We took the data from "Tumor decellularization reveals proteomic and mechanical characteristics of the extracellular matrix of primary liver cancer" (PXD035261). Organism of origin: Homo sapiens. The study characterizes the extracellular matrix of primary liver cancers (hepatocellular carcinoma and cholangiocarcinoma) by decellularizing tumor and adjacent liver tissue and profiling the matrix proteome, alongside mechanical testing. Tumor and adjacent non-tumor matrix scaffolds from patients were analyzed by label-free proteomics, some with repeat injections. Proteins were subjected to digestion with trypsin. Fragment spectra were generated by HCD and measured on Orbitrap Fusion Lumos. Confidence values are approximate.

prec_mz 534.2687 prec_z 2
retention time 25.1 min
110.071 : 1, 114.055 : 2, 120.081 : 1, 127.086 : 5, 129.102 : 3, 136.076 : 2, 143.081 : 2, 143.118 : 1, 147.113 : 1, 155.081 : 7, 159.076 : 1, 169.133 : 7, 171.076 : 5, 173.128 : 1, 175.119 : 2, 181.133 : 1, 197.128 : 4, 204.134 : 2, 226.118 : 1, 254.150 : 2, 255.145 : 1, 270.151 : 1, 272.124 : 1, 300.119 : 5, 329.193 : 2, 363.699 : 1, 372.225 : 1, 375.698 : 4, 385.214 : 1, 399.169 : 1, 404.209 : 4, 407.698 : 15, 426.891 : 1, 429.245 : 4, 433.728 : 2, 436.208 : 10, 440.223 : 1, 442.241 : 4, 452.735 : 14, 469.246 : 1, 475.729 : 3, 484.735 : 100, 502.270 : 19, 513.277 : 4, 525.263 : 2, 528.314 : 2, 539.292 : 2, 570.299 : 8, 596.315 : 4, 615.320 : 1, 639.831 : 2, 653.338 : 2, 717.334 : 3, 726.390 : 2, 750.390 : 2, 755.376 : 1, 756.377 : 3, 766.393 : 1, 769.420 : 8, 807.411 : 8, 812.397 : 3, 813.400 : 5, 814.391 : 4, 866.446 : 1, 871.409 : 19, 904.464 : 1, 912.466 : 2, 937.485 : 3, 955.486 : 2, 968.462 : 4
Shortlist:
- VPGPM(ox)GPSGPR: 98%
Formula: C45H74N14O14S
From protein: Collagen alpha-1(I) chain (COL1A1, P02452)
Species: Homo sapiens
Neutral mass: 1066.523 Da
Termini: one end was not made by the enzyme
Order not shown by the fragments: P7-S8, G9-P10
Fragment annotation: 175.119 (y1) | 329.193 (y3) | 513.277 (y5) | 570.299 (y6) | 717.334 (y7) | 814.391 (y8) | 407.698 (y8++) | 871.409 (y9) | 436.208 (y9++) | 968.462 (y10) | 484.735 (y10++) | 197.128 (b2) | 254.150 (b3) | 255.145 (y2-NH3) | 653.338 (y7-CH4SO) | 750.390 (y8-CH4SO) | 375.698 (y8-CH4SO++) | 807.411 (y9-CH4SO) | 404.209 (y9-CH4SO++) | 904.464 (y10-CH4SO) | 452.735 (y10-CH4SO++) | 475.729 (y10-H2O++) | 169.133 (a2) | 502.270 (prec-CH4SO++) | 525.263 (prec-H2O++) | 127.086 (int PG-CO) | 155.081 (int PG) | 399.169 (int PGPM(ox))